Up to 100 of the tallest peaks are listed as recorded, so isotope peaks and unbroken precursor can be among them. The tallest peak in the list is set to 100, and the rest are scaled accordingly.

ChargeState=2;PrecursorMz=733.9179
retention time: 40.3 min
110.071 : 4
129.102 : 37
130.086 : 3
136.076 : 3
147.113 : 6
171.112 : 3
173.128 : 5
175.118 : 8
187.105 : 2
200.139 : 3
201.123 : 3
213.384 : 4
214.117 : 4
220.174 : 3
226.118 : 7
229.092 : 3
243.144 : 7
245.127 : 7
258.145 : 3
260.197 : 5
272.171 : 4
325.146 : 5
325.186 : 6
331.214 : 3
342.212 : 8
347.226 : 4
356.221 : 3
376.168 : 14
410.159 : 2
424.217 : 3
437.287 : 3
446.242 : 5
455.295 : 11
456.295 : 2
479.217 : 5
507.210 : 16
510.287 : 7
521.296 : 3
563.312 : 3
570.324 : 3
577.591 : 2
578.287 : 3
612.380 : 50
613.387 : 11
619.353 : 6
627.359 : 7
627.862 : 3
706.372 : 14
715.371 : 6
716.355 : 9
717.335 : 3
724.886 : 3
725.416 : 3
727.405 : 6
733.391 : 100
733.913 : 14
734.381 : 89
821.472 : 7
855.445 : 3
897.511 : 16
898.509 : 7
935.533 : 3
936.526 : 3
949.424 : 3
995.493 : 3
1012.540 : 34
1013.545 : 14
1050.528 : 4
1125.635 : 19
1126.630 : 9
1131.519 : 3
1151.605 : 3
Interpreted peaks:
y1	175.118
y5	612.380
y6	727.405
y8	897.511
y9	1012.540
y10	1125.635
y10^2	563.312
y11^2	627.359
b2	214.117
b3	342.212
b4	455.295
b5	570.324
b8	855.445
b3-NH3	325.186
b4-H2O	437.287
prec^2	733.913
internal-GI	171.112
internal-PQ	226.118
internal-NK	243.144
b4+i	456.295
y5+i	613.387
y11^2+i	627.862
y8+i	898.509
y9+i	1013.545
y10+i	1126.630
Proposed sequence: VNKIN(+0.98)GIDPQIVR
Posterior probability: 0.99
Other contenders: none found
Chemical formula: C64H111N19O20
Monoisotopic mass: 1465.8253 Da
Matched intensity: 38%
Residues the ladder does not order: V1-N2, G6-I7, P9-V12

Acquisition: Source organism: Maribacter sp. MAR_2009_72. The digesting enzyme was trypsin. Acquired on Q Exactive HF with HCD.